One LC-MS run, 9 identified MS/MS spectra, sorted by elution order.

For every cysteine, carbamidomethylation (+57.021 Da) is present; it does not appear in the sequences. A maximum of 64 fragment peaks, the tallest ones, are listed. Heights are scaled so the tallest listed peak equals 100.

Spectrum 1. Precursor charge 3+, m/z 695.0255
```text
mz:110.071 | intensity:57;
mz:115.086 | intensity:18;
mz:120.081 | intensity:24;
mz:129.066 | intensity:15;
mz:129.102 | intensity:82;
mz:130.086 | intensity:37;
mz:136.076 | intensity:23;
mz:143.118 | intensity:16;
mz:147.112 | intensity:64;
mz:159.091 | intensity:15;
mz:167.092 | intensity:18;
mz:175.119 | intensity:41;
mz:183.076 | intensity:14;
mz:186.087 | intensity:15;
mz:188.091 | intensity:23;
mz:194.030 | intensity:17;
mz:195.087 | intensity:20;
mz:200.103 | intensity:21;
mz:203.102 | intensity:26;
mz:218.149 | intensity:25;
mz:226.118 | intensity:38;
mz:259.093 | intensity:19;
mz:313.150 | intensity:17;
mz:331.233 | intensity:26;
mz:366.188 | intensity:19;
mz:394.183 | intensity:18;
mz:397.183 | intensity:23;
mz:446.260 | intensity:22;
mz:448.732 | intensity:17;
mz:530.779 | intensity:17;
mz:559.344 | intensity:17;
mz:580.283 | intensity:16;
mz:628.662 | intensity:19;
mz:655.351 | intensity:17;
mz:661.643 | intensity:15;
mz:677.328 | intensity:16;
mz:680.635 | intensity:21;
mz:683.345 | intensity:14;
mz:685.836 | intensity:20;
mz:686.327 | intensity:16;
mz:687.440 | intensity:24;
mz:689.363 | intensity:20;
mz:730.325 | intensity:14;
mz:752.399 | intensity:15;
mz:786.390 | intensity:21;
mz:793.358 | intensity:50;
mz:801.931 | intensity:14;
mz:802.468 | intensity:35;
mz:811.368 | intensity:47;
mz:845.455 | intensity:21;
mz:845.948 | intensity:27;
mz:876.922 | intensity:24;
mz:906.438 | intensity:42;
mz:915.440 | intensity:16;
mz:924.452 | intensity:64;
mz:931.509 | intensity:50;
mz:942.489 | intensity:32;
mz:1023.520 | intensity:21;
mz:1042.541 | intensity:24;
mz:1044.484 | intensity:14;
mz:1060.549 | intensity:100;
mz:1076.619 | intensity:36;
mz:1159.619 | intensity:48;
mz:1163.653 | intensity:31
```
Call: AQGHSVGSSLVEEDKLDLAK
Posterior probability: 99%
Monoisotopic mass: 2082.0593 Da
Matched intensity: 66%
Bonds covered: 15 of 19
Fragment annotation: H immonium 110.071 | y_1-H2O 129.102 | y_1-NH3 130.086 | y_1 147.112 | int(GH-CO) 167.092 | b_2-NH3 183.076 | int(QG) 186.087 | int(GH) 195.087 | b_2 200.103 | y_2 218.149 | int(EE) 259.093 | y_3 331.233 | a_4 366.188 | b_4 394.183 | b_9-H2O++ 397.183 | y_4 446.260 | y_9++ 530.779 | y_5 559.344 | b_6 580.283 | y_18+++ 628.662 | y_6 687.440 | y_14++ 752.399 | b_9-H2O 793.358 | y_15++ 801.931 | y_7 802.468 | b_9 811.368 | y_16++ 845.455 | b_17++ 876.922 | b_10-H2O 906.438 | b_10 924.452 | y_8 931.509 | y_18++ 942.489 | b_11 1023.520 | y_9-H2O 1042.541 | y_9 1060.549 | y_10 1159.619

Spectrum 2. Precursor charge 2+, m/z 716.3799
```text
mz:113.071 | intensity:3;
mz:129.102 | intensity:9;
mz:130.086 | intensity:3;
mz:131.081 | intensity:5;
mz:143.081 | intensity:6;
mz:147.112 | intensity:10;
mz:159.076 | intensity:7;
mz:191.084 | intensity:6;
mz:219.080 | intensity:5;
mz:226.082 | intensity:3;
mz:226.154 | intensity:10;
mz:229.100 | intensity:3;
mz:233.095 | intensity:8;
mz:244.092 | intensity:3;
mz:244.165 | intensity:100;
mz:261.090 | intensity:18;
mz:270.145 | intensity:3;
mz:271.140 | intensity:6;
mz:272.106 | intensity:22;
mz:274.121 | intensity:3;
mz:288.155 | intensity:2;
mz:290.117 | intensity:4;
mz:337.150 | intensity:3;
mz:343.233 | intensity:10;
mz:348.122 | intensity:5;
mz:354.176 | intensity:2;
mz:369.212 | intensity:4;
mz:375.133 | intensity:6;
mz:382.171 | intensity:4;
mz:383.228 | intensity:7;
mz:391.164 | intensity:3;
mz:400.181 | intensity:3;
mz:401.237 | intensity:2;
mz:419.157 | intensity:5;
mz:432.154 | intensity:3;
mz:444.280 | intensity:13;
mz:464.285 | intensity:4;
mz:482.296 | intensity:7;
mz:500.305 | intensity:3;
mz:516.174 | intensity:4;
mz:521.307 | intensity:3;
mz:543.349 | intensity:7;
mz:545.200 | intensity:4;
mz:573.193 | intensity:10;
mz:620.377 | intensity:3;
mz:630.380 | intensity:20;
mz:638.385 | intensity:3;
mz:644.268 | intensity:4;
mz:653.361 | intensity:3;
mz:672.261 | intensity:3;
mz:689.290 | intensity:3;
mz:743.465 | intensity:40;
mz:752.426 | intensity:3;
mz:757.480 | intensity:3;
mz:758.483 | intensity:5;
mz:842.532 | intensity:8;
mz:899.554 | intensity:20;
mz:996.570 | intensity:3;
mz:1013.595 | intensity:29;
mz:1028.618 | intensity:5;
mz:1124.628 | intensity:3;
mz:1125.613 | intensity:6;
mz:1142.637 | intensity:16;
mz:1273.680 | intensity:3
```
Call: ASMENGVLSVTVPK
Posterior probability: 99%
Monoisotopic mass: 1430.7439 Da
Matched intensity: 84%
Bonds covered: 12 of 13
Fragment annotation: y_1-H2O 129.102 | y_1-NH3 130.086 | a_2 131.081 | y_1 147.112 | b_2 159.076 | int(SM-CO) 191.084 | int(SM) 219.080 | int(EN-H2O) 226.082 | y_2-H2O 226.154 | int(ME-CO) 233.095 | int(EN) 244.092 | y_2 244.165 | int(ME) 261.090 | int(SVT-H2O) 270.145 | int(NGV) 271.140 | b_3-H2O 272.106 | int(SVT) 288.155 | b_3 290.117 | y_3 343.233 | int(SME) 348.122 | int(MEN) 375.133 | a_4 391.164 | int(ENGV) 400.181 | int(LSVT) 401.237 | b_4 419.157 | int(MENG) 432.154 | y_4 444.280 | b_5-NH3 516.174 | y_5 543.349 | b_6-NH3 573.193 | y_6 630.380 | b_7-NH3 672.261 | b_7 689.290 | y_7 743.465 | y_8 842.532 | y_9 899.554 | y_10-NH3 996.570 | y_10 1013.595 | y_11-H2O 1124.628 | y_11-NH3 1125.613 | y_11 1142.637 | y_12 1273.680

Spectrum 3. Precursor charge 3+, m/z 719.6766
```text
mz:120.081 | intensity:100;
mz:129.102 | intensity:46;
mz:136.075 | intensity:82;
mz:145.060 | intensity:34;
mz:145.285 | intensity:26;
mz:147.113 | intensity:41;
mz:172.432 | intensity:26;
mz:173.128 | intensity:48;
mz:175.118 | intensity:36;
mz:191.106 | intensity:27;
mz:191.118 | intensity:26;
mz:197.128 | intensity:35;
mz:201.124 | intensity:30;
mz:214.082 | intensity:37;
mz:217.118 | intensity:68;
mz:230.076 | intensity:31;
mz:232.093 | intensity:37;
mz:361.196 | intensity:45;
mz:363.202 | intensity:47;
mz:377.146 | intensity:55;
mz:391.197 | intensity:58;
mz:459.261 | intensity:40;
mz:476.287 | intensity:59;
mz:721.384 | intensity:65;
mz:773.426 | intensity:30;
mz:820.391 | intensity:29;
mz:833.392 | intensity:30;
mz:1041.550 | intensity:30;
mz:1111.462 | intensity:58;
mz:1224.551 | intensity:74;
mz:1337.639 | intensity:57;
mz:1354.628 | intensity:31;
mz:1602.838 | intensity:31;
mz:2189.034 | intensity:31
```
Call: SGSLFDNVLICDDPDYAKK
Posterior probability: 90%
Monoisotopic mass: 2156.0096 Da
Matched intensity: 63%
Bonds covered: 8 of 18
Fragment annotation: F immonium 120.081 | y_1-H2O 129.102 | Y immonium 136.075 | b_2 145.060 | y_1 147.113 | int(SL-CO) 173.128 | int(SL) 201.124 | b_3-H2O 214.082 | int(DN) 230.076 | b_3 232.093 | y_6++ 361.196 | int(YAK) 363.202 | int(FDN) 377.146 | y_6 721.384 | b_8 820.391 | y_14++ 833.392 | y_9 1111.462 | y_10 1224.551 | y_11 1337.639

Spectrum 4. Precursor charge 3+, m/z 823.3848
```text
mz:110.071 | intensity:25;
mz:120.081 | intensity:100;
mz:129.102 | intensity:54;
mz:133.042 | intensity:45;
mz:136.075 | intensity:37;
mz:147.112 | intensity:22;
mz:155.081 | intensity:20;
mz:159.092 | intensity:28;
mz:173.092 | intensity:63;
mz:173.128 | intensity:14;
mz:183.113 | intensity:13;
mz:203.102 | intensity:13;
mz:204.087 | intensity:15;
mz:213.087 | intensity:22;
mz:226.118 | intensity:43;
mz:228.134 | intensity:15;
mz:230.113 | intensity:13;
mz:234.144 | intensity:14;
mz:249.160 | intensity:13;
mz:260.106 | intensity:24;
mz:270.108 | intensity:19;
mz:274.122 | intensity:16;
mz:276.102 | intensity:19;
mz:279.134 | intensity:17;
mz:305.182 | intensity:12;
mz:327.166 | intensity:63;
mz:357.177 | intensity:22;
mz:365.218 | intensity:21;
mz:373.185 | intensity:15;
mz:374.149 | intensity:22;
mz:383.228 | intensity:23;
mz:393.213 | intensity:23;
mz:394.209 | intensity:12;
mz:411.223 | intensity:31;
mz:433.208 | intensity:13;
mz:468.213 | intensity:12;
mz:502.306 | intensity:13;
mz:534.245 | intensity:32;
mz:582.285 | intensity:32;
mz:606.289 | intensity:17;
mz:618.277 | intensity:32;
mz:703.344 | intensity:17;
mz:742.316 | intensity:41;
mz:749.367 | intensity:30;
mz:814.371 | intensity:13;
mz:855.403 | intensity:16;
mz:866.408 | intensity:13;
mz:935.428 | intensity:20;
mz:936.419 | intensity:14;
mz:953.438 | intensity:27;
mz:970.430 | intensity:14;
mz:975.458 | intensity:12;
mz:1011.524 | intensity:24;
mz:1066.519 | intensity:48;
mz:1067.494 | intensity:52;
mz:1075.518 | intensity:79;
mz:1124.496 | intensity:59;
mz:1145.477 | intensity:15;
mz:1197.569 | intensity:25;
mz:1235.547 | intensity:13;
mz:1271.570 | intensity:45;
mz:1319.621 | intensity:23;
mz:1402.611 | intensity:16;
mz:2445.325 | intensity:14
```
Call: KFGGDTPYSIMFGPDICGYNTK
Posterior probability: 85%
Monoisotopic mass: 2467.1188 Da
Matched intensity: 54%
Bonds covered: 13 of 21
Taxon: Brassica napus
Fragment annotation: F immonium 120.081 | y_1-H2O 129.102 | C(cam) immonium 133.042 | Y immonium 136.075 | y_1 147.112 | int(GP) 155.081 | y_3-NH3++ 173.092 | int(PD) 213.087 | int(GPD) 270.108 | int(IC) 274.122 | b_4-NH3 373.185 | b_9-H2O++ 468.213 | y_9++ 534.245 | y_5 582.285 | b_6 606.289 | b_7 703.344 | y_6 742.316 | y_7 855.403 | b_8 866.408 | b_9-H2O 935.428 | b_9-NH3 936.419 | b_9 953.438 | y_8 970.430 | b_10 1066.519 | y_9 1067.494 | y_10 1124.496 | b_11 1197.569 | y_11 1271.570 | y_12 1402.611

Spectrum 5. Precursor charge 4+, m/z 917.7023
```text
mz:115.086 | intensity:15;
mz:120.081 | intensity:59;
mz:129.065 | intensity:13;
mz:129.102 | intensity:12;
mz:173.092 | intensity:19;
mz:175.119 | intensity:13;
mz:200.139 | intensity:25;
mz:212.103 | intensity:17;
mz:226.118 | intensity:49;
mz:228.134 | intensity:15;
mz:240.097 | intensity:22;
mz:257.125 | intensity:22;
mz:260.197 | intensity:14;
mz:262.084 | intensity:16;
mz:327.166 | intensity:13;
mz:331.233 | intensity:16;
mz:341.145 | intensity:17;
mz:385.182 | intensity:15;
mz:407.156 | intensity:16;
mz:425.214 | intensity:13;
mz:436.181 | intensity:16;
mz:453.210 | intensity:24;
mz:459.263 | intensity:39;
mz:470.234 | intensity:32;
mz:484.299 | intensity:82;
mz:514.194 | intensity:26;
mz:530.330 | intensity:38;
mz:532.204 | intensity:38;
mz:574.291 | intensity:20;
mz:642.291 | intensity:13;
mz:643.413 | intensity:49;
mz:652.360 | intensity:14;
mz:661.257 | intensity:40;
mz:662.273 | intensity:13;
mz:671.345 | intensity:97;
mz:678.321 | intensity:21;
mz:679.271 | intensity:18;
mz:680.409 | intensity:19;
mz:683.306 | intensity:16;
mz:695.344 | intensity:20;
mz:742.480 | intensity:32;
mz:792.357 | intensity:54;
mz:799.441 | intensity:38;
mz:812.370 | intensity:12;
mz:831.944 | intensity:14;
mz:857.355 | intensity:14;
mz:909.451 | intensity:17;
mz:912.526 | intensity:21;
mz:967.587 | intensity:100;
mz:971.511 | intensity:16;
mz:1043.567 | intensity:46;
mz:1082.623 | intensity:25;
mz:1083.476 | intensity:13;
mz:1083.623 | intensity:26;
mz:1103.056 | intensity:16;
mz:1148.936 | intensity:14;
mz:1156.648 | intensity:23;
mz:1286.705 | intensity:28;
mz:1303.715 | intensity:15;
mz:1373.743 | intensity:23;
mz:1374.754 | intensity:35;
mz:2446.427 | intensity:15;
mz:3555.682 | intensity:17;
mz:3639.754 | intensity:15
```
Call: LAGNNPQGGSQQQQQQQQNM[Oxidation]LSGFDPQVLAQALK
Posterior probability: 90%
Monoisotopic mass: 3666.7809 Da
Matched intensity: 44%
Bonds covered: 11 of 33
Fragment annotation: F immonium 120.081 | y_1-H2O 129.102 | y_2 260.197 | y_3 331.233 | int(DPQ) 341.145 | int(QQQ) 385.182 | int(SGFD) 407.156 | b_5-NH3 453.210 | b_5 470.234 | y_9++ 484.299 | y_5 530.330 | y_6 643.413 | b_7-NH3 678.321 | b_7 695.344 | y_7 742.480 | b_9-NH3 792.357 | y_9 967.587 | y_10 1082.623 | y_10 isotope 1083.623 | y_12 1286.705 | y_13 1373.743 | y_13 isotope 1374.754

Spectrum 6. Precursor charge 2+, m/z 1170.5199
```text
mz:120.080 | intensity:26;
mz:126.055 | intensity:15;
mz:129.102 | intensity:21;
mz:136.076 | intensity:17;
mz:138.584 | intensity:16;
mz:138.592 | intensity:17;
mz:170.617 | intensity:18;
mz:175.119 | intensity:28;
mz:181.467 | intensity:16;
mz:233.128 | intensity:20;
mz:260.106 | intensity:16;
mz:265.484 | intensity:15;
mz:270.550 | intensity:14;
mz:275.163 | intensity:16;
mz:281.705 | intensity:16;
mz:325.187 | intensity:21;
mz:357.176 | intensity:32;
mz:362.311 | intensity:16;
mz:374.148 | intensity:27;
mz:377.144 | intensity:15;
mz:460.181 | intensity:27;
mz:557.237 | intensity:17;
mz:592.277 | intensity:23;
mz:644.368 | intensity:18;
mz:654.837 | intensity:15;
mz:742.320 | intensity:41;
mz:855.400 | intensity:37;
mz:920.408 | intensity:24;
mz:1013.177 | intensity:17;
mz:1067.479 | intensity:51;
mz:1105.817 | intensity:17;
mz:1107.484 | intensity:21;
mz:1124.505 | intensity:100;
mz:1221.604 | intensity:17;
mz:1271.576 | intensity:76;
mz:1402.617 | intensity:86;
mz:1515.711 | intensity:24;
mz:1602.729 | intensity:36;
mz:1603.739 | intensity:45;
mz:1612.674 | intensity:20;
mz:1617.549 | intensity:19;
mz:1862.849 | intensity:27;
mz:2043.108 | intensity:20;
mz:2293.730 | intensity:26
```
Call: FGGDTPYSIMFGPDICGYNTK
Posterior probability: 99%
Monoisotopic mass: 2339.0239 Da
Matched intensity: 60%
Bonds covered: 10 of 20
Taxon: Brassica napus
Fragment annotation: F immonium 120.080 | y_1-H2O 129.102 | Y immonium 136.076 | b_4 377.144 | b_5-H2O 460.181 | b_6-H2O 557.237 | int(PYSIM) 592.277 | y_6 742.320 | y_7 855.400 | b_9-H2O 920.408 | y_9 1067.479 | y_10-NH3 1107.484 | y_10 1124.505 | y_11 1271.576 | y_12 1402.617 | y_13 1515.711 | y_14 1602.729 | y_14 isotope 1603.739 | y_16 1862.849

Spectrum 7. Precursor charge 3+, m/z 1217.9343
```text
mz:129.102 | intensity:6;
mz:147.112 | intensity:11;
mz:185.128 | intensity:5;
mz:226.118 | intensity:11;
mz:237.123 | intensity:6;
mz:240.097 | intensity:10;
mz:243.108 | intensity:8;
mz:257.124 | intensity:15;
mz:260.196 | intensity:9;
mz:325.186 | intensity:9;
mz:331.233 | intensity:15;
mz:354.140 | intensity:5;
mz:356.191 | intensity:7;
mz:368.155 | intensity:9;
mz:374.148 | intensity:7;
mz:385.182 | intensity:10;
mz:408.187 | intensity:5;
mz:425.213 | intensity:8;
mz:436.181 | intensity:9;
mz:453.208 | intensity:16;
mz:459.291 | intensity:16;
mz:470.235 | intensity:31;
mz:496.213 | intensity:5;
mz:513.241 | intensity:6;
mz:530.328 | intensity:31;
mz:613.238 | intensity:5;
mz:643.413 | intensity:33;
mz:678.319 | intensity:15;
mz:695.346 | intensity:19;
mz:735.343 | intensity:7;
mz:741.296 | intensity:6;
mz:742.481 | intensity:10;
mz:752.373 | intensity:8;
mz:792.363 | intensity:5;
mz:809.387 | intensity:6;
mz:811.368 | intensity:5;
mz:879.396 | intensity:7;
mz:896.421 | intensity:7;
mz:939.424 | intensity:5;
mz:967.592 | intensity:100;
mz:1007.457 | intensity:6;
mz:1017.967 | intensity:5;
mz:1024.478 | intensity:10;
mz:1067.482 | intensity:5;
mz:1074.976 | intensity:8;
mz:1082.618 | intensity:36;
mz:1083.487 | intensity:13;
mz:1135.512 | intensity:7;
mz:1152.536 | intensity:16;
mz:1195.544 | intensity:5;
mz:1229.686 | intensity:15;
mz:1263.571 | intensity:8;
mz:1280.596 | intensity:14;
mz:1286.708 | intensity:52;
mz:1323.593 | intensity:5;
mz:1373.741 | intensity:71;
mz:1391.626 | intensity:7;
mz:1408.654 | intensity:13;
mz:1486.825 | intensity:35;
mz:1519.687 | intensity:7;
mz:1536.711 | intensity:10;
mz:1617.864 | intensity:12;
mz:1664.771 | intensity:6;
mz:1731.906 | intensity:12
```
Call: LAGNNPQGGSQQQQQQQQNMLSGFDPQVLAQALK
Posterior probability: 99%
Monoisotopic mass: 3650.7860 Da
Matched intensity: 86%
Bonds covered: 28 of 33
Fragment annotation: y_1-H2O 129.102 | y_1 147.112 | b_2 185.128 | int(PQ) 226.118 | int(QN) 243.108 | int(QQ) 257.124 | y_2 260.196 | int(PQV) 325.186 | y_3 331.233 | b_4 356.191 | int(QNM) 374.148 | int(QQQ) 385.182 | b_5-NH3 453.208 | y_4 459.291 | b_5 470.235 | int(QQQQ) 513.241 | y_5 530.328 | y_6 643.413 | b_7-NH3 678.319 | b_7 695.346 | b_8-NH3 735.343 | y_7 742.481 | b_8 752.373 | b_9-NH3 792.363 | b_9 809.387 | b_10-NH3 879.396 | b_10 896.421 | y_9 967.592 | b_11-NH3 1007.457 | b_11 1024.478 | y_10 1082.618 | b_12-NH3 1135.512 | b_12 1152.536 | y_11 1229.686 | b_13-NH3 1263.571 | b_13 1280.596 | y_12 1286.708 | y_13 1373.741 | b_14-NH3 1391.626 | b_14 1408.654 | y_14 1486.825 | b_15-NH3 1519.687 | b_15 1536.711 | y_15 1617.864 | b_16 1664.771 | y_16 1731.906

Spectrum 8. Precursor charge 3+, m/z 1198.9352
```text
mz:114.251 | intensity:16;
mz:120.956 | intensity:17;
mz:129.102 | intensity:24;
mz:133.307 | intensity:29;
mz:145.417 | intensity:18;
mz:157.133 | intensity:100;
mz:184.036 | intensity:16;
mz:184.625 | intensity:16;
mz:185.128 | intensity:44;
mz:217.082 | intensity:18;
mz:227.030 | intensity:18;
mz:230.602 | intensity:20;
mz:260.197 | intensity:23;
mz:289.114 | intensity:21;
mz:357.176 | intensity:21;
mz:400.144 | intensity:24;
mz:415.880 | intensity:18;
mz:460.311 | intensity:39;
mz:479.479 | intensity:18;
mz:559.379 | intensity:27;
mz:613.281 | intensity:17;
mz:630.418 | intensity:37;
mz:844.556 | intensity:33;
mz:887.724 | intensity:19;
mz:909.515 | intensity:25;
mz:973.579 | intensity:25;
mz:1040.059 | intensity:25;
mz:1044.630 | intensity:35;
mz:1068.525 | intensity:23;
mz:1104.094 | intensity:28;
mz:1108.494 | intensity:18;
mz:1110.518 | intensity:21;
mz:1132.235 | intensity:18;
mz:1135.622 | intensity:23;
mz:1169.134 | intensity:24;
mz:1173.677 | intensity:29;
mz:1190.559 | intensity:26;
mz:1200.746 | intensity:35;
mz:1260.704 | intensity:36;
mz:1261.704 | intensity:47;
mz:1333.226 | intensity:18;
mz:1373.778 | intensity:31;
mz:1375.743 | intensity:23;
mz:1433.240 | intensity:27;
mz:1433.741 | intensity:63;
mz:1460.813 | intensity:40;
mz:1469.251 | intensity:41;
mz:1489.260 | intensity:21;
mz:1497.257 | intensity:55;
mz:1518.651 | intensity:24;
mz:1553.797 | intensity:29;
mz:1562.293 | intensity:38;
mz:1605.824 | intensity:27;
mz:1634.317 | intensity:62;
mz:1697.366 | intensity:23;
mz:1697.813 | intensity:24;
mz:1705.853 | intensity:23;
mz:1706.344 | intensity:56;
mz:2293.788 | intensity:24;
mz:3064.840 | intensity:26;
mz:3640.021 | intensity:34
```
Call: AIGSGSEGADSSLQEQFNKDLSLSEAETIAVSILK
Posterior probability: 90%
Monoisotopic mass: 3593.7948 Da
Matched intensity: 47%
Bonds covered: 15 of 34
Fragment annotation: y_1-H2O 129.102 | a_2 157.133 | b_2 185.128 | y_2 260.197 | int(GSGS) 289.114 | y_4 460.311 | y_5 559.379 | y_6 630.418 | y_8 844.556 | y_9 973.579 | y_10 1044.630 | y_11 1173.677 | y_12 1260.704 | y_12 isotope 1261.704 | y_13 1373.778 | y_25++ 1375.743 | y_26++ 1433.240 | y_26++ isotope 1433.741 | y_14 1460.813 | y_28++ 1497.257 | y_33++ 1705.853 | y_33++ isotope 1706.344

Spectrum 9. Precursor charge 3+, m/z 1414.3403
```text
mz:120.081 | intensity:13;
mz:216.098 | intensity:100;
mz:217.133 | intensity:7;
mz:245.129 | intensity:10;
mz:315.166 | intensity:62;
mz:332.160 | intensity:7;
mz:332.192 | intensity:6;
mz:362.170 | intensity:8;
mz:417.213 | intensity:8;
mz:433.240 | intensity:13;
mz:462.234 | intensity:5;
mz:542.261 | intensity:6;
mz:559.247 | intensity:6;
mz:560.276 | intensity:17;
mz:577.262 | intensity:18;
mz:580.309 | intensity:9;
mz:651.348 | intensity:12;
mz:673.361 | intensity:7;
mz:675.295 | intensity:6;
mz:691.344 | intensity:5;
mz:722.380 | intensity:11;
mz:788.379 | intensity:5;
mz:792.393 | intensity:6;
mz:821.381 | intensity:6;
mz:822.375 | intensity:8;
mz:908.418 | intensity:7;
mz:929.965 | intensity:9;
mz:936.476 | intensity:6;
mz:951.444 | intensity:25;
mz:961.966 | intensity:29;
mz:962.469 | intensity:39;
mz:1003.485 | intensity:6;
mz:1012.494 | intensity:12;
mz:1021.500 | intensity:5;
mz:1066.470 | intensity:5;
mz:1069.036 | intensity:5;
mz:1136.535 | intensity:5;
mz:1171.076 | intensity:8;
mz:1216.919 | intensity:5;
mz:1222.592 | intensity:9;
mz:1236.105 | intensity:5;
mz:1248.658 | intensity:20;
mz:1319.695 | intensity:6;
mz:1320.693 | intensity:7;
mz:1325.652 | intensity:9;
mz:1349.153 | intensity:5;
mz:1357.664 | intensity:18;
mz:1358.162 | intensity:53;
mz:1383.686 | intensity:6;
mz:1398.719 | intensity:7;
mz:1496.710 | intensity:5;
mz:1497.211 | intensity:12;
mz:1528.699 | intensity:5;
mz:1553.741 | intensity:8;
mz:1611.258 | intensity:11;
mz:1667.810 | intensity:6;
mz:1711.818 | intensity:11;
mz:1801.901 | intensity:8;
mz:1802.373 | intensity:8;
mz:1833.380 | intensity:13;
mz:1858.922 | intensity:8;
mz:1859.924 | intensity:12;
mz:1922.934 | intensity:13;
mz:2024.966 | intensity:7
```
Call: TNVFDPFSLDLYDPFEGFLTPSGM[Oxidation]TNAPSKDVAAFTNAK
Posterior probability: 99%
Monoisotopic mass: 4239.9987 Da
Matched intensity: 76%
Bonds covered: 22 of 38
Taxon: Brassica napus
Fragment annotation: F immonium 120.081 | b_2 216.098 | int(PF-CO) 217.133 | int(PF) 245.129 | b_3 315.166 | int(PFS) 332.160 | y_3 332.192 | int(VFD) 362.170 | y_4 433.240 | b_4 462.234 | b_5-H2O 559.247 | int(PFSLD) 560.276 | b_5 577.262 | y_5 580.309 | y_6 651.348 | int(PFEGFL) 691.344 | y_7 722.380 | b_7 821.381 | b_8 908.418 | y_19-CH4SO++ 929.965 | y_9 936.476 | y_19++ 961.966 | y_19++ isotope 962.469 | b_9-H2O 1003.485 | y_20++ 1012.494 | b_9 1021.500 | y_21++ 1069.036 | b_10 1136.535 | y_23++ 1171.076 | y_12 1248.658 | y_13 1319.695 | y_13 isotope 1320.693 | y_26-NH3++ 1349.153 | y_26++ 1357.664 | y_26++ isotope 1358.162 | y_28++ 1496.710 | y_28++ isotope 1497.211 | y_19-CH4SO 1858.922 | y_19-CH4SO isotope 1859.924 | y_19 1922.934

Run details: Experimental condition: organism: Brassica napus; material: rapeseed protein isolate; extract: alkaline extraction, acid precipitation, soluble at pH 7.2, ultrafiltration 3 kDa. Protease used: trypsin. The measurements used Orbitrap Exploris 480 as the mass spectrometer and HCD for fragmentation.